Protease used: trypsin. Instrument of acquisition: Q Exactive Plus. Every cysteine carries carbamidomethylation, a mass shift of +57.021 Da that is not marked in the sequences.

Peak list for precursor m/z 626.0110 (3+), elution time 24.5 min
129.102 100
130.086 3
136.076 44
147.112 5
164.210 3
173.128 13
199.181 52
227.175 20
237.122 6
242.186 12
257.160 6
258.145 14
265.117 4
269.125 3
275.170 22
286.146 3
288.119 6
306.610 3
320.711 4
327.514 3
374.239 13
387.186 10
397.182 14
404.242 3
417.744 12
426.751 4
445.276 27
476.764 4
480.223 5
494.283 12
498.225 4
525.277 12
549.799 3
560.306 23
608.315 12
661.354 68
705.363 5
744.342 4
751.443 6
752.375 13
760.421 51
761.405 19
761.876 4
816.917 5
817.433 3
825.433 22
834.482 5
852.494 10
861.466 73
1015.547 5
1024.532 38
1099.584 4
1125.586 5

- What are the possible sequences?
  LLKPGNQTYTVTDAVQK
P(correct): 99%

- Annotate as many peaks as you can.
  147.11 y1
275.17 y2
374.24 y3
445.28 y4
560.31 y5
661.35 y6
760.42 y7
861.47 y8
1024.53 y9
1125.59 y10
825.43 y15^2
227.18 b2
751.44 b7
852.49 b8
426.75 b8^2
1015.55 b9
129.10 y1-H2O
130.09 y1-NH3
257.16 y2-H2O
258.15 y2-NH3
752.38 y14-H2O^2
816.92 y15-NH3^2
834.48 b8-H2O
417.74 b8-H2O^2
1099.58 b10-NH3
549.80 b10-H2O^2
199.18 a2
237.12 TY-CO internal
242.19 LK internal
265.12 TY internal
269.13 PGN internal
288.12 TDA internal
387.19 VTDA internal
397.18 PGNQ internal
136.08 immonium Y